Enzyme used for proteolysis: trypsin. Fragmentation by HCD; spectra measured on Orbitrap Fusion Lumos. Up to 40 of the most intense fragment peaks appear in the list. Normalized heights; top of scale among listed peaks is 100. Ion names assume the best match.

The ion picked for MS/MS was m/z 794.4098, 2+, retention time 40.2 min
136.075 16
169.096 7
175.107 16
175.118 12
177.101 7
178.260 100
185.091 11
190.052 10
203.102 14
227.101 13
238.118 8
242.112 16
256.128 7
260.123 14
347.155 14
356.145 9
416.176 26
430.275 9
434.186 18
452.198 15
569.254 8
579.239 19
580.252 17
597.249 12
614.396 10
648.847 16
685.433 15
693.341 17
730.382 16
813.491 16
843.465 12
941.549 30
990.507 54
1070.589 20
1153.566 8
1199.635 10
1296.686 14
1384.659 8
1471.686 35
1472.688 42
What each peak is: y1 +R (175.118), y4 +AAI (430.275), y6 +AI (614.396), y7 +A (685.433), y8 +Q (813.491), y10 +GA (941.549), y11 +E (1070.589), y12 +E (1199.635), y13 +P (1296.686), y13++ (648.847), a2 (177.101), int. PEE (356.145)
Peptide: GFSPEEGAQAAIAAIR
Conf.: high
Modified residues: none
Formula: C69H110N20O23
Calculated mass: 1586.8053 Da
Precursor mass error: -0.1 ppm
Share of listed intensity explained: 23%
Backbone bonds with an ion: 9 of 15
Stretches of unproven order: G1-S3, G7-A8, A11-I12, A13-I15